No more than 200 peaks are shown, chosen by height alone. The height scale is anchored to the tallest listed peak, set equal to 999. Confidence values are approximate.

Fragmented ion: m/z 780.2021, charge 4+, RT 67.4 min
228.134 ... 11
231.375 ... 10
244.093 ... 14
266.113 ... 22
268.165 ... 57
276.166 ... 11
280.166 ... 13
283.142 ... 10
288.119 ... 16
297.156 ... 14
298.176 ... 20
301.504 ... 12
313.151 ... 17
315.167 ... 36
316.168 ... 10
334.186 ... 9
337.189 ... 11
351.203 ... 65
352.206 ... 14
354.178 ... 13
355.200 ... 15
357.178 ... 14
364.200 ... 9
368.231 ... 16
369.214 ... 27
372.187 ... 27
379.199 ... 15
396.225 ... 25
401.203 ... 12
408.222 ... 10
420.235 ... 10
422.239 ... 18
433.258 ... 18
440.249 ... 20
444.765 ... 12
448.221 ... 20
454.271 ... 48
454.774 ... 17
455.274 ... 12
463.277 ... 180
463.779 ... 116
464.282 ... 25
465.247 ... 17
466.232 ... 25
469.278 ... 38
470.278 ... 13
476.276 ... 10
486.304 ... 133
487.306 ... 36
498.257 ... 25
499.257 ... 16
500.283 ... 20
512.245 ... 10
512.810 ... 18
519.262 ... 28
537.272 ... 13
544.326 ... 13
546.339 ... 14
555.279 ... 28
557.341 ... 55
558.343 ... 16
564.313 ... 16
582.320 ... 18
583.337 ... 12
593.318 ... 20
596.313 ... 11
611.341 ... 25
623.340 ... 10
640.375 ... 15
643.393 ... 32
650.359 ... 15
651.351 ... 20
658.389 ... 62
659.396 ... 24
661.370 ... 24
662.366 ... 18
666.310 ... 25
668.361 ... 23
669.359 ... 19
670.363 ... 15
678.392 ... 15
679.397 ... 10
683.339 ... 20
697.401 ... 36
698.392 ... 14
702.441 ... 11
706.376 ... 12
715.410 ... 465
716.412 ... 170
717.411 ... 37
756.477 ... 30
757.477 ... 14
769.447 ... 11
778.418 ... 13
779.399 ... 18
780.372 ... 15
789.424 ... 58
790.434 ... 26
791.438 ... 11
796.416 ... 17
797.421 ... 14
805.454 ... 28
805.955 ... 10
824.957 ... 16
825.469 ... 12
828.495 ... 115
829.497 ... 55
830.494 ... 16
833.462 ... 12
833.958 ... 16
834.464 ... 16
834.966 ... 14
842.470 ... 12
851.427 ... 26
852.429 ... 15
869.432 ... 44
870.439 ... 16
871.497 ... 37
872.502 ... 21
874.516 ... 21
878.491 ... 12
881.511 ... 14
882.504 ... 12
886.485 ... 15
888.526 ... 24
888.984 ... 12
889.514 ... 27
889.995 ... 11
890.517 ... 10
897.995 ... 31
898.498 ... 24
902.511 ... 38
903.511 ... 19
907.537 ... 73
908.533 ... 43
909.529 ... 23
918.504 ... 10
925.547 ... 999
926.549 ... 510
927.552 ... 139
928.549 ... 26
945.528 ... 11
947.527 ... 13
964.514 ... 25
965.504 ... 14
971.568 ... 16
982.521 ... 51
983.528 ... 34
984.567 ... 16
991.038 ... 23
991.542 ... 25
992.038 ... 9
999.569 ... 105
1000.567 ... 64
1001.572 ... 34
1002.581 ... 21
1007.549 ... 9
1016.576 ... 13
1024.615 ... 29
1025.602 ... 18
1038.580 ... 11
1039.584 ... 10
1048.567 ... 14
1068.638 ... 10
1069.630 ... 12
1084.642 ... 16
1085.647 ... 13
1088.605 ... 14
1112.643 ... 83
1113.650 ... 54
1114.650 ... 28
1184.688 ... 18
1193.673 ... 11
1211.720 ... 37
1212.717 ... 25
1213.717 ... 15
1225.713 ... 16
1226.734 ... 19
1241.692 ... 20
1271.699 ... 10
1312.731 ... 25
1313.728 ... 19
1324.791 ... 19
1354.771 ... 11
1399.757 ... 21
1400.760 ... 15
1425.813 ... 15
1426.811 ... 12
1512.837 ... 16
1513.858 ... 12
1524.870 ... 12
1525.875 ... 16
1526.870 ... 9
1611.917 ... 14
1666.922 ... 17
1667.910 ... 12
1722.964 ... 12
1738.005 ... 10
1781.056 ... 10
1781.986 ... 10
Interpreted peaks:
y2 +TR	276.166
y4 +PL	486.304
y5 +A	557.341
y6 +T	658.389
y7 +G	715.410
y8 +I	828.495
y9 +P	925.547
y9²⁺	463.277
y10 +V	1024.615
y10²⁺	512.810
y20²⁺	1068.638
b3 +SVQ	315.167
b4 +G	372.187
b6 +PL	582.320
b9 +SAE	869.432
b10 +L	982.521
b17	1738.005
b19²⁺ +DQ	991.038
y4-NH3	469.278
y6-H2O	640.375
y7-H2O	697.401
y9-H2O	907.537
y9-H2O²⁺	454.271
b3-H2O	297.156
b4-H2O	354.178
b6-H2O	564.313
b7-H2O	651.351
b9-H2O	851.427
b10-H2O	964.514
b13-H2O	1271.699
b18-NH3²⁺	918.504
b20-H2O²⁺	1038.580
b21-NH3²⁺	1088.605
b23-NH3²⁺	1193.673
internal VQ	228.134
internal DQ	244.093
internal GPL	268.165
internal PLS-H2O	280.166
internal QGP	283.142
internal SAE	288.119
internal PLS	298.176
internal PVH	334.186
internal GPLS	355.200
internal LDQ	357.178
internal PLSA	369.214
internal QGPL	396.225
internal LSAE	401.203
internal PVHV	433.258
internal PIGTA	440.249
internal HVLD	465.247
internal PLSAE	498.257
internal PLPVH	544.326
internal PVHVL	546.339
internal PLSAEL	611.341
internal PLPVHV	643.393
internal PVHVLD	661.370
b3+i	316.168
y9-H2O²⁺+i	454.774
y9-H2O²⁺+2i	455.274
y9²⁺+i	463.779
y9²⁺+2i	464.282
y4-NH3+i	470.278
y4+i	487.306
internal PLSAE+i	499.257
y5+i	558.343
y6+i	659.396
y7+i	716.412
y7+2i	717.411
y8+i	829.497
y8+2i	830.494
b9-H2O+i	852.429
b9+i	870.439
y9-H2O+i	908.533
y9-H2O+2i	909.529
y9+i	926.549
y9+2i	927.552
y9+3i	928.549
b10+i	983.528
b19²⁺+i	991.542
b19²⁺+2i	992.038
Match: SVQGPLSAELPLPVHVLDQIVPIGTAPLTR (high, 90%)
Modified residues: none
Molecular formula: C142H237N37O41
Calculated mass: 3116.7598 Da
Mass error: +6.3 ppm
Intensity explained: 66%
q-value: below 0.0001

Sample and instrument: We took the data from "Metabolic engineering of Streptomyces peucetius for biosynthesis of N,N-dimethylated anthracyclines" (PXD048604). Biological source: Streptomyces peucetius subsp. caesius. Peptides were produced with trypsin as the protease. Acquired on Q Exactive HF with HCD.